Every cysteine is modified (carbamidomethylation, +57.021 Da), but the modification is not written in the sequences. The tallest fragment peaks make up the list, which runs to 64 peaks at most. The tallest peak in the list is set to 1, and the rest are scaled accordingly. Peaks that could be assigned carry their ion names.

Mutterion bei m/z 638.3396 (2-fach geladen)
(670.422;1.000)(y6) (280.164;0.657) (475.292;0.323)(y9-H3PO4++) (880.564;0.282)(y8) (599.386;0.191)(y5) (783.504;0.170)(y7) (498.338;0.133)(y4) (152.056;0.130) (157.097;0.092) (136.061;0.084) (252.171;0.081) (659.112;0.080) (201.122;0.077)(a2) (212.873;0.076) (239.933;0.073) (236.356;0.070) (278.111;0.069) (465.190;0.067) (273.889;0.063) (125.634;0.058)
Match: DLS[+79.9663]PLATPIIR
Match probability: 0.99
Monoisotopic mass: 1274.6636 Da
Precursor mass error: +0.9 ppm
Intensity explained: 58%
Cleavages seen: 5 of 10
Species: Homo sapiens
Measured neutral mass: 1274.665 Da
Order not shown by the fragments: D1-S3, P8-R11

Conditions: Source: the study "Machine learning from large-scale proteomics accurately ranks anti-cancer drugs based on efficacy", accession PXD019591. Taxonomy: Homo sapiens. The protein sample was treated with trypsin for digestion. What were the spectra measured on? Q Exactive Plus.